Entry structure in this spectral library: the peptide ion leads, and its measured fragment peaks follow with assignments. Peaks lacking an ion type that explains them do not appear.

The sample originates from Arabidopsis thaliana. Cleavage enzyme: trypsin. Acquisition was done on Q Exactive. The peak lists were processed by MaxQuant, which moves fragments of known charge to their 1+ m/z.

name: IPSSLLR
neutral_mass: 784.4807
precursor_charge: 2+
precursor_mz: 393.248
mz_values: [157.097,167.081,175.118,183.148,185.092,288.202,401.284,488.317,557.339,575.348,672.401]
intensity_values: [2,3,8,2,4,3,1,14,2,51,100]
label: ["int(PS-CO)","int(PS-H2O)","y1","a2","int(PS)","y2","y3","y4","y5-H2O","y5","y6"]
ID confidence: 95%

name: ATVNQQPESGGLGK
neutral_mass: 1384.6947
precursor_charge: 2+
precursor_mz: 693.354
mz_values: [173.092,204.134,243.109,254.149,314.134,342.176,431.261,514.262,518.293,625.294,642.319,684.839,744.387,855.421,872.448,983.480,1000.511,1114.553]
intensity_values: [4,5,6,18,2,4,4,4,6,2,3,4,100,15,12,5,7,21]
label: ["b2","y2","int(NQ)","b3-H2O","int(PES)","int(VNQ)","y5","b5","y6","b6-NH3","b6","prec-NH3^2+","y8","y9-NH3","y9","y10-NH3","y10","y11"]
ID confidence: 99%

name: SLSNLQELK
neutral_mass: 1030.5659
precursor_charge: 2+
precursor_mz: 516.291
mz_values: [129.102,130.086,147.113,173.128,201.123,202.082,258.108,260.197,371.229,389.241,630.381,744.421,814.430,831.456]
intensity_values: [25,3,8,100,16,5,4,4,3,4,11,4,3,85]
label: ["y1-H2O","y1-NH3","y1","a2","b2","int(SN)","int(QE)","y2","y3-H2O","y3","y5","y6","y7-NH3","y7"]
ID confidence: 99%

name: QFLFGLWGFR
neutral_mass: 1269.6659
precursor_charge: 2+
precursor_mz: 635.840
mz_values: [120.081,175.119,248.139,258.123,276.134,371.209,372.190,379.208,565.287,576.281,678.370,735.393,882.464,995.546]
intensity_values: [11,8,15,11,5,5,11,17,37,9,13,90,85,100]
label: ["immonium F","y1","a2","b2-H2O","b2","b3-H2O","b3-NH3","y3","y4","b5-NH3","y5","y6","y7","y8"]
ID confidence: 99%

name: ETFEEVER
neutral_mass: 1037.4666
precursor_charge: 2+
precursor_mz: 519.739
mz_values: [120.080,175.118,203.102,213.086,231.096,304.160,403.228,532.271,643.300,661.312,808.381,909.434]
intensity_values: [100,35,8,12,10,15,25,95,15,75,90,8]
label: ["immonium F","y1","a2","b2-H2O","b2","y2","y3","y4","y5-H2O","y5","y6","y7"]
ID confidence: 99%